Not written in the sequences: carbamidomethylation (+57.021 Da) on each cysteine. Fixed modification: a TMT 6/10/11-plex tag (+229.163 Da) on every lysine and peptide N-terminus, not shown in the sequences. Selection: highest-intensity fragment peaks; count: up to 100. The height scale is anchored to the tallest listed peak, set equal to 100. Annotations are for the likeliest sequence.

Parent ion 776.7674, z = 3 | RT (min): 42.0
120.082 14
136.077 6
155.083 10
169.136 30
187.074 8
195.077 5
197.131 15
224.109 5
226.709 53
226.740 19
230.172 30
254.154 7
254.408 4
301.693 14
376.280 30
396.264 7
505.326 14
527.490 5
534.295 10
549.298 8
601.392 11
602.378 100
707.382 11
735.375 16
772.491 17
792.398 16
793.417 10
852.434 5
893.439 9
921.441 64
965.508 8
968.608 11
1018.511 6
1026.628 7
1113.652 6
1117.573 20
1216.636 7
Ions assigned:
602.38  y3
921.44  b6
169.14  internal-PV-CO
376.28  y1
230.17  tag ion
1117.57  b8
772.49  y5
735.38  b4
792.40  b5
197.13  internal-PV
120.08  imm F
505.33  y2
301.69  y3++
707.38  a4
968.61  y7
155.08  internal-GP
893.44  a6
187.07  internal-GE
549.30  b3
1216.64  b9
254.15  internal-GPV
Putative peptide: DFGWGEPVVSGPVGLPEK, probability 99%
Elemental formula: C103[13C]8H168N22[15N]2O30 | Calculated mass: 2327.2567 Da | Mass error: +10.1 ppm | Bond coverage: 11 of 17 | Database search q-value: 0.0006 | Measured neutral mass: 2327.280 Da | Residues whose order the peaks leave open: D1-G3, P7-V8, S10-G11, P12-V13, G14-L15

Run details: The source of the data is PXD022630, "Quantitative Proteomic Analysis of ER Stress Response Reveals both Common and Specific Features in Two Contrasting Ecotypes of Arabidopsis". Organism(s): Arabidopsis thaliana. Conditions of this sample: material: whole seedlings. The protease here was trypsin. For these measurements the instrument was Q Exactive and fragmentation was done by HCD.